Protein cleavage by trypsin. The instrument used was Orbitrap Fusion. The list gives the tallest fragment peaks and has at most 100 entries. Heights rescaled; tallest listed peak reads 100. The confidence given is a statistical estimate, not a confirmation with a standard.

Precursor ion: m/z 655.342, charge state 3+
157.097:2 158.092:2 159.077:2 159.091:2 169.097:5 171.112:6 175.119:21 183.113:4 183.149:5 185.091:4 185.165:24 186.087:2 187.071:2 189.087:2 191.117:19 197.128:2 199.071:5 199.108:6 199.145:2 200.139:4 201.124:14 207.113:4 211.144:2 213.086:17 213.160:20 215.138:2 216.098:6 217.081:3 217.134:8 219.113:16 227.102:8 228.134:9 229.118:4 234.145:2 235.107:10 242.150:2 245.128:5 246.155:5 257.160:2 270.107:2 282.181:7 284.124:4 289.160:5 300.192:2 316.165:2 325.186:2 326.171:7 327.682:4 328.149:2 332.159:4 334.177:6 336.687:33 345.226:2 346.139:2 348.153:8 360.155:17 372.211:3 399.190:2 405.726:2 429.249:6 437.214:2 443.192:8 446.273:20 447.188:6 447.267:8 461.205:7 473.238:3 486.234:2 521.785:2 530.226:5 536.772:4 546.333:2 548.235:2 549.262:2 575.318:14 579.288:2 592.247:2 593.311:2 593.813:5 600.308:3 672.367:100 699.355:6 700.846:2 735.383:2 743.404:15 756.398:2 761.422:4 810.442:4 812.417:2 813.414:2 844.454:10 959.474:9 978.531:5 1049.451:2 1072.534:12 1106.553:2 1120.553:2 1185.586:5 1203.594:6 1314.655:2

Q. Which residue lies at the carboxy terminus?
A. R = arginine.

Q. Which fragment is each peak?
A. 157.097 (internal-SP-CO), 158.092 (y1-NH3), 169.097 (internal-AP), 171.112 (internal-AV), 175.119 (y1), 183.113 (internal-LS-H2O), 185.091 (internal-SP), 185.165 (a2), 189.087 (internal-DT-CO), 199.071 (internal-DT-H2O), 199.108 (internal-PE-CO), 200.139 (internal-VQ-CO), 201.124 (internal-LS), 207.113 (internal-SF-CO), 213.160 (b2), 216.098 (internal-QS), 217.081 (internal-DT), 217.134 (internal-PF-CO), 227.102 (internal-PE), 228.134 (internal-VQ), 235.107 (internal-SF), 245.128 (internal-PF), 257.160 (y2-NH3), 282.181 (b3-H2O), 300.192 (b3), 316.165 (internal-SFV-H2O), 327.682 (y6-H2O++), 328.149 (internal-PET), 332.159 (internal-SPF), 334.177 (internal-SFV), 336.687 (y6++), 345.226 (y3), 360.155 (internal-PFD), 372.211 (y7++), 399.190 (internal-TAPE), 429.249 (b4-H2O), 446.273 (y4), 447.188 (internal-SPFD), 447.267 (b4), 461.205 (internal-PFDT), 546.333 (b5), 575.318 (y5), 672.367 (y6), 700.846 (y13-H2O++), 743.404 (y7), 761.422 (b7), 844.454 (y8), 959.474 (y9), 1106.553 (y10), 1120.553 (b10), 1185.586 (y11-H2O), 1203.594 (y11)

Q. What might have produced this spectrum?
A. VLSFVQSPFDTAPETAVR - 99%

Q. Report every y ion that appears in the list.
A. y1, y3, y4, y5, y6, y7, y8, y9, y10 and y11.

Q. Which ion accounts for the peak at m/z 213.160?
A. At m/z 213.160: b2, corresponding to the first 2 residues (VL), charge 1+.

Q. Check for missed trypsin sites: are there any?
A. Missed cleavages: none.

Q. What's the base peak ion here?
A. The signal at m/z 672.367 is annotated y6: the last 6 residues (PETAVR), charge 1+.